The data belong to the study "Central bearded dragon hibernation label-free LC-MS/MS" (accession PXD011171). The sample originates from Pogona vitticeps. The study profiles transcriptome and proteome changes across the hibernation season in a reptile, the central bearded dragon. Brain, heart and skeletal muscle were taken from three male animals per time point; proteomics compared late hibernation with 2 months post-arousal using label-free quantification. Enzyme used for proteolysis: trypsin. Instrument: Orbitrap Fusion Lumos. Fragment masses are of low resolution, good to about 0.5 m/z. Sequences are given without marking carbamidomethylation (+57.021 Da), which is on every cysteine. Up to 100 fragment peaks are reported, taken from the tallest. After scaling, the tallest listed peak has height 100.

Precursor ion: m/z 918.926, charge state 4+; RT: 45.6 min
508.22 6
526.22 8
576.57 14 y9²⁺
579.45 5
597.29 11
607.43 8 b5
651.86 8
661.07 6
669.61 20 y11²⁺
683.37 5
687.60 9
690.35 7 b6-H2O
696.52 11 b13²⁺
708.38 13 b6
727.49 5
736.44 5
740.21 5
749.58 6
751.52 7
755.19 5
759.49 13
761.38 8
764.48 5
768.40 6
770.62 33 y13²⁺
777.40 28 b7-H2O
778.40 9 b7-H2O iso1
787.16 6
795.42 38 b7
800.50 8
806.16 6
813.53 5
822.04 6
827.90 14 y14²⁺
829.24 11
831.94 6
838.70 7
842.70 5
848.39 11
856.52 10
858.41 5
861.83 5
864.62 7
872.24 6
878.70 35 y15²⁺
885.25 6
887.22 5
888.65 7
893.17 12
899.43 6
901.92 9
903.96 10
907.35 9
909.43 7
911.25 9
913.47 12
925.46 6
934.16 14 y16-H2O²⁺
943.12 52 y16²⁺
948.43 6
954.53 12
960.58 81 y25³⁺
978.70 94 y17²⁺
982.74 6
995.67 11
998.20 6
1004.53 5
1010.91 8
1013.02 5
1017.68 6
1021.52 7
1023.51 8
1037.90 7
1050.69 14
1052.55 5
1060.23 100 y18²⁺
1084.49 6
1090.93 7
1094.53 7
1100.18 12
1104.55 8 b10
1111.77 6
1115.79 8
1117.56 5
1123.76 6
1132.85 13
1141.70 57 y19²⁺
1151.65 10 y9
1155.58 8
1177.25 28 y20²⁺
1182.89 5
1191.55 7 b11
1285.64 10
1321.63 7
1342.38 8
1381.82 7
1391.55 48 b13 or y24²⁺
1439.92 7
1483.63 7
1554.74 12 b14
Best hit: HLENITSPPDSEAYYAETDSDADNIAQEKHRR (99%)
Modifications: none | Molecular formula: C154H234N46O59 | Explained intensity: 57% | Cleavages seen: 15 of 31 | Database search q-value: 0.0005 | Protein: Synaptopodin 2-like protein (SYNPO2L, A0A6J0TH30) | Precursor neutral mass: 3671.675 Da | Order not shown by the fragments: H1-I5, P8-D10, S20-D21, A22-D23, N24-R32